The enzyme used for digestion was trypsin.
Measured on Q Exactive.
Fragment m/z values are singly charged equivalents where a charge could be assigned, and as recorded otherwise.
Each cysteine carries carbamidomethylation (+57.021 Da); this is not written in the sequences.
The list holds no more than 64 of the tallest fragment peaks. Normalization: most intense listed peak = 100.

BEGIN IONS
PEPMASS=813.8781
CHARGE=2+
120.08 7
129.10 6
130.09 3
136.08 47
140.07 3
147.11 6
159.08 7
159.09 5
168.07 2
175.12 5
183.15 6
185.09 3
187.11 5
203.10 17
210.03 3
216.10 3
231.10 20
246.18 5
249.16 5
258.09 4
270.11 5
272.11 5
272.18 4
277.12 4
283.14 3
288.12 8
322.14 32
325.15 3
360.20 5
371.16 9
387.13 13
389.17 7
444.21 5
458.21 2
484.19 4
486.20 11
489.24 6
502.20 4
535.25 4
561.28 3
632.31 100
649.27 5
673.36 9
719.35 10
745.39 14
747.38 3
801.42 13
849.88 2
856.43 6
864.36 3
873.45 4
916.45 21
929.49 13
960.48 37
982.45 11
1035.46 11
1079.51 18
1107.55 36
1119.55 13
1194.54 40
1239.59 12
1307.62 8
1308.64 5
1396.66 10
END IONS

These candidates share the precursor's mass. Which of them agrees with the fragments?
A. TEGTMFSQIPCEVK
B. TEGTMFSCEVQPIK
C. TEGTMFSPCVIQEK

A, peptide TEGTMFSQIPCEVK.

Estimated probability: 99%
Fragment ions:
* 120.08 = immonium F
* 129.10 = y1-H2O
* 130.09 = y1-NH3
* 147.11 = y1
* 159.08 = GT internal
* 203.10 = a2
* 216.10 = SQ internal
* 231.10 = b2
* 246.18 = y2
* 258.09 = PC internal
* 270.11 = b3-H2O
* 288.12 = b3
* 371.16 = b4-H2O
* 387.13 = PCE internal
* 389.17 = b4
* 486.20 = PCEV internal
* 502.20 = b5-H2O
* 535.25 = y4
* 632.31 = y5
* 649.27 = b6-H2O
* 745.39 = y6
* 856.43 = y7-NH3
* 864.36 = b8-H2O
* 873.45 = y7
* 960.48 = y8
* 1107.55 = y9
* 1396.66 = y12